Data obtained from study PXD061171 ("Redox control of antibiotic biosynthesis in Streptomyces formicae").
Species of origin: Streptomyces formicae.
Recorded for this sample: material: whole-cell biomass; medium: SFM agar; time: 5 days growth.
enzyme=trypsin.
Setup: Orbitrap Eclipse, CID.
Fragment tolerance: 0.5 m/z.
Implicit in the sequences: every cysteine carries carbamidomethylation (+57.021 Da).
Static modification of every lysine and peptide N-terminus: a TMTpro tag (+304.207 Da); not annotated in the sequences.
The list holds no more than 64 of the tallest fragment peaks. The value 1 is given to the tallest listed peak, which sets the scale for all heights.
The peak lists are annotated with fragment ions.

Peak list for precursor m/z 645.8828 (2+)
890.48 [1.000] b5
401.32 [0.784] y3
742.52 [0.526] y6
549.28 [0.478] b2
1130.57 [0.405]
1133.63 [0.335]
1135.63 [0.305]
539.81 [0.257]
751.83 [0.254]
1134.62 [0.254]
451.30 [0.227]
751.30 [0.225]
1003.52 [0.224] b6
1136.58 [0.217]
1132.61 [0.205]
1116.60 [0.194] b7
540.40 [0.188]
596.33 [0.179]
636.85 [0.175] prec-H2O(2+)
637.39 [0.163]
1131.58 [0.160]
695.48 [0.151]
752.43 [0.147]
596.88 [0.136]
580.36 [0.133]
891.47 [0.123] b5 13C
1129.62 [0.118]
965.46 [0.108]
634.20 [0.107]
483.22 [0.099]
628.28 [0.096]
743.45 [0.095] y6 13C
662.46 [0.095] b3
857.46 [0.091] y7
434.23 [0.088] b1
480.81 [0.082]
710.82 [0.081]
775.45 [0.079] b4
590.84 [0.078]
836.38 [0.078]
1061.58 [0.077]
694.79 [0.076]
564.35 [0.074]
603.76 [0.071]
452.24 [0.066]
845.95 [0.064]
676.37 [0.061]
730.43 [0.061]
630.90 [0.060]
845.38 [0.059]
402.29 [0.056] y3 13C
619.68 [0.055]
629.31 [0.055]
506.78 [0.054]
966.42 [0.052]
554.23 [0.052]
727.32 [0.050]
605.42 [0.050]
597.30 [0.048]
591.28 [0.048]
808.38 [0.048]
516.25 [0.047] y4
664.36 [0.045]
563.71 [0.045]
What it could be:
1. EDLLDLIR 99%
PTMs: only the fixed ones
Elemental formula: C51[13C]7H100N12[15N]2O18
Error: -0.4 ppm
Cleavages seen: 7 of 7
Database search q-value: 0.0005
Species: Streptomyces formicae
Observed mass: 1289.751 Da
Residues the ladder does not order: none